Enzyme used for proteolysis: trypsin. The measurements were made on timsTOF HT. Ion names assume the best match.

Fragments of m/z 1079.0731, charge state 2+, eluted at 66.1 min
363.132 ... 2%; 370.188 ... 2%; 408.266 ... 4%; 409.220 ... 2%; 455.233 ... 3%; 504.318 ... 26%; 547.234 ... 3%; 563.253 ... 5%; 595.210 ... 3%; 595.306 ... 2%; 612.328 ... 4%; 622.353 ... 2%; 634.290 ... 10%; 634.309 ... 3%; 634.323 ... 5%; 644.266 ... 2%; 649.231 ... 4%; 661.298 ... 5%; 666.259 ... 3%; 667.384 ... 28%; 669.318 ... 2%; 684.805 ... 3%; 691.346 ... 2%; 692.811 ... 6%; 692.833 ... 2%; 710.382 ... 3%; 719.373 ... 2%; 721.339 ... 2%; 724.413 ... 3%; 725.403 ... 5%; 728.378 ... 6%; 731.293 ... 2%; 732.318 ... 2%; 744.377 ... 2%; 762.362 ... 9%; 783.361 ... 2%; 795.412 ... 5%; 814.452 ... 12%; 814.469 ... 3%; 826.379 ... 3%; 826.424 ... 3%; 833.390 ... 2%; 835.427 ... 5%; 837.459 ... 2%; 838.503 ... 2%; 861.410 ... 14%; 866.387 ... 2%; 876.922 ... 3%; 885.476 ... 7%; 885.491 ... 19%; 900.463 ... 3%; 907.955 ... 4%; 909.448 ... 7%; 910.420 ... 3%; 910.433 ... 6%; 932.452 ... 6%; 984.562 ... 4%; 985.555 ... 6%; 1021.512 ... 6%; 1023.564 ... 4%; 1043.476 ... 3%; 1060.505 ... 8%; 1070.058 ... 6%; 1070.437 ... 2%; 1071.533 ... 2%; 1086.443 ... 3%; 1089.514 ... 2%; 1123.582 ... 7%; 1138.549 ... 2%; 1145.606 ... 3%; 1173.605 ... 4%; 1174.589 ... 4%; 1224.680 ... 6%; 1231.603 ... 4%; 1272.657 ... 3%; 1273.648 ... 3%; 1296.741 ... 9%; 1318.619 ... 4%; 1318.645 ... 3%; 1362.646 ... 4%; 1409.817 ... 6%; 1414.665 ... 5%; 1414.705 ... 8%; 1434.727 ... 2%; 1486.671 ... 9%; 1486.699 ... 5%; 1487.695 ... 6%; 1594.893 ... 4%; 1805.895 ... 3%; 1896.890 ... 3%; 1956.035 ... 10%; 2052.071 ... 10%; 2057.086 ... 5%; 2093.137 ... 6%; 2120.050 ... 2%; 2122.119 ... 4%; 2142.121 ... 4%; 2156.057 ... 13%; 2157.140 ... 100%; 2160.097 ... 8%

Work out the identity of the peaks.
504.318 = y4; 667.384 = y5; 814.452 = y6; 885.491 = y7; 984.562 = y8; 1296.741 = y11; 1409.817 = y12; 1594.893 = y14; 563.253 = b5; 634.290 = b6; 861.410 = b8; 932.452 = b9; 1060.505 = b10; 1173.605 = b11; 1272.657 = b12; 731.293 = b7-NH3; 1043.476 = b10-NH3; 1145.606 = a11; 1070.058 = precursor-H2O^2+; 2157.140 = precursor; 363.132 = SQM(+15.99) internal

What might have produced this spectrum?
1. VTSQM(+15.99)ANIAQLVAFYPFLK [99%]

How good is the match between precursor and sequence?
Using the theoretical m/z of 1079.0743, one obtains an error of -1.1 ppm.

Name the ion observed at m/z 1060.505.
m/z 1060.505, ion b10, the first 10 residues (VTSQMANIAQ), charge 1+.

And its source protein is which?
Aminopeptidase N (D1631_07775, A0A3M7TEW1), residues 728 to 746 (shared; other genes: 1).

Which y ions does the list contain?
y4, y5, y6, y7, y8, y11, y12 and y14.